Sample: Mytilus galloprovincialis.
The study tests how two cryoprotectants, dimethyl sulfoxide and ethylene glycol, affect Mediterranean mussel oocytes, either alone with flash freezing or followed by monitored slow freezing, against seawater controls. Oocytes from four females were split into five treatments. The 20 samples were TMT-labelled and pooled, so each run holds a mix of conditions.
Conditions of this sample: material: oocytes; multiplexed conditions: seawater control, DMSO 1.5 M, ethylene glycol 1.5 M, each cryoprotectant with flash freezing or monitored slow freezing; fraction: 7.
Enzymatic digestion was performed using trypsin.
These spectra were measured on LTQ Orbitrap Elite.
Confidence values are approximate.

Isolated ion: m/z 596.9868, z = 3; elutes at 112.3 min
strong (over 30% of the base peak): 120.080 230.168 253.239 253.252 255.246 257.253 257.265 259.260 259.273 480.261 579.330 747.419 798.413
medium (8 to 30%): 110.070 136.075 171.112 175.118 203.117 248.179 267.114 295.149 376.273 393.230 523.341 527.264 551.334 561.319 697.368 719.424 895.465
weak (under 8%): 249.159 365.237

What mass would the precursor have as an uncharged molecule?
1787.939 Da, where the mass equals 3 times (m/z − 1.00728).

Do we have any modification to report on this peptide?
Yes, the peptide is modified: a TMT 6/10/11-plex tag on the N-terminus.

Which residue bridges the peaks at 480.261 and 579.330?
The two peaks differ by 99.069; this matches valine (V), residue mass 99.068.

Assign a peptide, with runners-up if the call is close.
[+229.1629]-YSVPAFPTGITNHR, 99%

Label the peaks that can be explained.
110.070 = imm. H, 120.080 = imm. F, 136.075 = imm. Y, 171.112 = internal GI, 175.118 = y1, 230.168 = whole tag, 295.149 = y2-NH3, 365.237 = a1, 393.230 = b1, 480.261 = b2, 527.264 = y4, 551.334 = a3, 561.319 = b3-H2O, 579.330 = b3, 697.368 = y6, 719.424 = a5, 747.419 = b5, 798.413 = y7, 895.465 = y8